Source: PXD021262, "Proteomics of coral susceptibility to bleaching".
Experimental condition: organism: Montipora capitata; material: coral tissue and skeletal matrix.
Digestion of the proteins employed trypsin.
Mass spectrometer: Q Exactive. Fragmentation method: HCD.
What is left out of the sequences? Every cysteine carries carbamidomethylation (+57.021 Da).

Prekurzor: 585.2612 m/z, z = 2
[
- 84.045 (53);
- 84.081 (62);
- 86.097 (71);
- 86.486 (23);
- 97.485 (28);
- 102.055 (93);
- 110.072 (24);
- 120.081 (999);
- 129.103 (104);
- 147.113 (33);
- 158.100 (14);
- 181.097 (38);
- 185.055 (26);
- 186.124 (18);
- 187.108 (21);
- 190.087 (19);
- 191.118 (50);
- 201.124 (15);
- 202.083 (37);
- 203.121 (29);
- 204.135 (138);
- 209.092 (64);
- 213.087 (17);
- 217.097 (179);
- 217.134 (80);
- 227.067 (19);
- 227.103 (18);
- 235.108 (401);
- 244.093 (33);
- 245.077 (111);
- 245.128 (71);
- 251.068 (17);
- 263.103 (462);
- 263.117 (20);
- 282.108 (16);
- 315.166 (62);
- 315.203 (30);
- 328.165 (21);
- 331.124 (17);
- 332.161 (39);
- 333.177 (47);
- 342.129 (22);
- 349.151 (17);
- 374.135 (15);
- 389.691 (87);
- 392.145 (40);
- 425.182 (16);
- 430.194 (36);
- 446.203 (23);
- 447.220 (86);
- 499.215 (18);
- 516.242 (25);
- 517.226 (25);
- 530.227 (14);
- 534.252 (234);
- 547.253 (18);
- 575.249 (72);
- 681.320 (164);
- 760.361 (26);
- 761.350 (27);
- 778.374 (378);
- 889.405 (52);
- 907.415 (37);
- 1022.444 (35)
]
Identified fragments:
- 147.113: y1+
- 204.135: y2+
- 333.177: y3+
- 447.220: y4+
- 534.252: y5+
- 681.320: y6+
- 778.374: y7+
- 389.691: y7++
- 907.415: y8+
- 1022.444: y9+
- 263.103: b2+
- 392.145: b3+
- 129.103: y1-H2O+
- 186.124: y2-H2O+
- 187.108: y2-NH3+
- 315.166: y3-H2O+
- 430.194: y4-NH3+
- 516.242: y5-H2O+
- 517.226: y5-NH3+
- 332.161: y6-H2O++
- 760.361: y7-H2O+
- 761.350: y7-NH3+
- 889.405: y8-H2O+
- 374.135: b3-H2O+
- 235.108: a2+
- 202.083: internal-SN
- 209.092: internal-EP-H2O
- 217.134: internal-PF-CO
- 227.067: internal-DE-H2O
- 227.103: internal-EP
- 244.093: internal-NE
- 245.077: internal-DE
- 245.128: internal-PF
- 331.124: internal-SNE
- 342.129: internal-DEP
- 349.151: internal-FSN
- 446.203: internal-PFSN
- 575.249: internal-PFSNE
- 84.045: imm E-H2O
- 84.081: imm K-NH3
- 102.055: imm E
- 120.081: imm F
Top candidate: FDEPFSNEGK (prob. 0.99)
Formula: C52H72N12O19
Error: +3.6 ppm
Intensity explained: 86%
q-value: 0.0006
Stretches of unproven order: none